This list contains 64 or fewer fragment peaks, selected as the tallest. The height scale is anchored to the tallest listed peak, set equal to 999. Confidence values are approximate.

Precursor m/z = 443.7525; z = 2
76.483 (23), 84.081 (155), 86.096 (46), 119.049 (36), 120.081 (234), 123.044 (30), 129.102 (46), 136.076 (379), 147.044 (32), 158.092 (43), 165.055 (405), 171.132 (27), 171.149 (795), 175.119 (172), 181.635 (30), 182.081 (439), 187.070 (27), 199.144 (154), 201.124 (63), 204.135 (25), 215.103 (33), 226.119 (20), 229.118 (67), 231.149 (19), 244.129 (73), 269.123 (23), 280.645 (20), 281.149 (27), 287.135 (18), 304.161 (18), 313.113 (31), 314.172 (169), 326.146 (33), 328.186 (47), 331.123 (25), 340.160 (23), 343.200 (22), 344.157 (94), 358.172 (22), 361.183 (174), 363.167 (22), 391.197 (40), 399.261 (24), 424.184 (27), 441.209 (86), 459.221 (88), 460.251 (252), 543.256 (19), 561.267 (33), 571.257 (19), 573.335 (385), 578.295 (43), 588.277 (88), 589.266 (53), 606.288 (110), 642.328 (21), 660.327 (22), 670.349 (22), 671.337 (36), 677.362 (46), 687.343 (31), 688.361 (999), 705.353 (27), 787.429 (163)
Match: VVDLVGER
Probability: 99%
Close rivals: none
PTMs: none; Calculated monoisotopic mass: 885.4920 Da; Precursor mass error: -1.7 ppm; Intensity explained: 56%; Residues the ladder does not order: none
Labelled peaks:
| m/z | ion |
|---|---|
| 175.119 | y1+ |
| 304.161 | y2+ |
| 361.183 | y3+ |
| 460.251 | y4+ |
| 573.335 | y5+ |
| 688.361 | y6+ |
| 787.429 | y7+ |
| 199.144 | b2+ |
| 314.172 | b3+ |
| 158.092 | y1-NH3+ |
| 287.135 | y2-NH3+ |
| 344.157 | y3-NH3+ |
| 670.349 | y6-H2O+ |
| 671.337 | y6-NH3+ |
| 171.149 | a2+ |
| 187.070 | GE internal |
| 201.124 | DL-CO internal |
| 215.103 | VD internal |
| 229.118 | DL internal |
| 328.186 | VDL internal |
| 86.096 | imm(L/I) |

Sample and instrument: Sample origin: Arabidopsis thaliana. Experimental condition: genotype: DCS1 overexpression (YFP tag); treatment: immunoprecipitation bait DCS1 (YFP tag). The peptides come from proteins digested with trypsin. Fragmentation by HCD; spectra measured on Orbitrap Fusion.